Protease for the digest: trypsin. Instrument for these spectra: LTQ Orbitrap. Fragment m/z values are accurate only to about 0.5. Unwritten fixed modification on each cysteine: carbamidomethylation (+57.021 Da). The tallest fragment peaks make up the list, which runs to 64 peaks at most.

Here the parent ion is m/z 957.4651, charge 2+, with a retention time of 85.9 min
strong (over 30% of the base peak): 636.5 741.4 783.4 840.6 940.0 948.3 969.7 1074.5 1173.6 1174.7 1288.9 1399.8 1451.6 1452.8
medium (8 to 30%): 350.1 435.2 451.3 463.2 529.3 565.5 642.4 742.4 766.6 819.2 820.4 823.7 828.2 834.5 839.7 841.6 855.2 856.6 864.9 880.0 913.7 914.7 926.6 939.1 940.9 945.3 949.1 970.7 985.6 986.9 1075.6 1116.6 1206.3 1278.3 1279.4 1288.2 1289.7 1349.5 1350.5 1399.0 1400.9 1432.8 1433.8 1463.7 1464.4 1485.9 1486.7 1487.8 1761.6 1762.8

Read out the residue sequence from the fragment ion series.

For the precursor at m/z 957.4651 in charge state 2+, the neutral mass is 1912.916 Da.

From the C-terminus, the y series, with water plus one proton (19.018) as its origin:
y ion 451.3: +432.3 = an unassigned stretch
y ion 565.5: +114.2 = N
y ion 636.5: +71.0 = A
y ion 783.4: +146.9 = F
y ion 840.6: +57.2 = G
y ion 969.7: +129.1 = E
y ion 1116.6: +146.9 = F
y ion 1173.6: +57.0 = G
y ion 1288.9: +115.3 = D
y ion 1451.6: +162.7 = Y
Spacing between the final y ion and MH+: 462.3 = an unassigned stretch

b ladder, read from the N-terminal end, beginning with a proton (1.007):
b ion 350.1: +349.1 = a gap that fits W + Y (order open)
b ion 463.2: +113.1 = L/I
b ion 741.4: +278.2 = a gap that fits D + Y, or F + M, or M + M(+15.99) (order open)
b ion 945.3: +203.9 = a gap that fits F + G, or G + M(+15.99) (order open)
b ion 1074.5: +129.2 = E
b ion 1349.5: +275.0 = a gap that fits C(+57.02) + D, or F + K/Q, or K/Q + M(+15.99) (order open)
b ion 1463.7: +114.2 = N
b ion 1761.6: +297.9 = an unassigned stretch
Spacing between the final b ion and MH+ minus water: 134.3 = an unassigned stretch

So far the sequence reads [349.1]LYDGFEGFAN[297.9][134.3], with masses in place of the unread parts. Read L as L or I.

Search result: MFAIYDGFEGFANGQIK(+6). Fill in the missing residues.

MFA weighs 349.146, for the gap of 349.1.
GQI weighs 298.164, for the gap of 297.9.
K(+6) weighs 134.115, for the gap of 134.3.
Whole peptide: calculated 1912.912 Da, measured 1912.916.

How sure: 99%
Identified fragments:
350.1: b3
435.2: a4
451.3: y4
463.2: b4
565.5: y5
636.5: y6
741.4: b6
742.4: b6 isotope
783.4: y7
840.6: y8
841.6: y8 isotope
945.3: b8
948.3: p-H2O++
969.7: y9
970.7: y9 isotope
1074.5: b9
1075.6: b9 isotope
1116.6: y10
1173.6: y11
1174.7: y11 isotope
1288.9: y12
1349.5: b12
1350.5: b12 isotope
1451.6: y13
1452.8: y13 isotope
1463.7: b13
1761.6: b16
1762.8: b16 isotope